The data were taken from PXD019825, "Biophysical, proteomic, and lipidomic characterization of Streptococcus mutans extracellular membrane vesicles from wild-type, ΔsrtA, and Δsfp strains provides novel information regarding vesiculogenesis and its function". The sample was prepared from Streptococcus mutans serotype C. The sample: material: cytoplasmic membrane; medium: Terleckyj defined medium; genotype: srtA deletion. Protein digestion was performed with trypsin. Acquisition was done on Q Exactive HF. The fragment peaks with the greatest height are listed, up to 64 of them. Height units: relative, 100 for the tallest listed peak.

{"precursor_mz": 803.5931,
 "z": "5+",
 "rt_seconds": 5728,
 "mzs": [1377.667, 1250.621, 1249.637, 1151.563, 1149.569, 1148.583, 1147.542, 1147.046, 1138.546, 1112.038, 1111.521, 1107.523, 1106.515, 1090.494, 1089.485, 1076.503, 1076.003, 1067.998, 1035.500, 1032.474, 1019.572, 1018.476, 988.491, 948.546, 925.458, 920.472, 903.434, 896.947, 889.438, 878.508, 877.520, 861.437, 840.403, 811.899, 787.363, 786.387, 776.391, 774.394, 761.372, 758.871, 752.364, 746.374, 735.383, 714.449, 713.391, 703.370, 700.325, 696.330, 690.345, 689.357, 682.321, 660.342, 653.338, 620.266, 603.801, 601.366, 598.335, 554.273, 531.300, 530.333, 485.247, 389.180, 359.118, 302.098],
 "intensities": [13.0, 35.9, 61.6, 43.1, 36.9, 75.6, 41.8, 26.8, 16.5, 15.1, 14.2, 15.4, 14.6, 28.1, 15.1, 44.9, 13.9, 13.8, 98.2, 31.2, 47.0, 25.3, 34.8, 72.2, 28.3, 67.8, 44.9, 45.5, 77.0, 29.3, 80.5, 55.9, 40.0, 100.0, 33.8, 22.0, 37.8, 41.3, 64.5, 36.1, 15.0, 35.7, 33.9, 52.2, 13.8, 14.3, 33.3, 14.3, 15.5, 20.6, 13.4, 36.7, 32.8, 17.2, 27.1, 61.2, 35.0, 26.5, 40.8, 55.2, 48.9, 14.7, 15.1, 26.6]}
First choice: NRFIENEEGKWLYLGEDGAAVTGSQTIN(+0.98)GQHLYFR - 98%
Mods: deamidation on N28
Monoisotopic mass: 4012.9344 Da
Precursor error: -1.3 ppm
Share of listed intensity explained: 53%
Protein's organism: Streptococcus mutans
Residues the ladder does not order: N1-I4, K10-L12, D17-G18, G23-S24, G29-Q30, Y33-R35
Ion assignments:
- y3, 485.247
- y4, 598.335
- y5, 735.383
- y7, 920.472
- y8, 1035.500
- y9, 1148.583
- y10, 1249.637
- y11, 1377.667
- y11^2, 689.357
- y13^2, 761.372
- y14^2, 811.899
- y15^2, 861.437
- y19^2, 1018.476
- b4, 531.300
- b5, 660.342
- b6, 774.394
- b7, 903.434
- b8, 1032.474
- b9, 1089.485
- b12^2, 758.871
- b13^2, 840.403
- b14^2, 896.947
- b15^2, 925.458
- b18^2, 1076.003
- b19^2, 1111.521
- b20^2, 1147.046
- y13-18^2, 752.364
- b20-17^2, 1138.546
- int GED, 302.098
- int GEDG, 359.118
- b20^2 iso1, 1147.542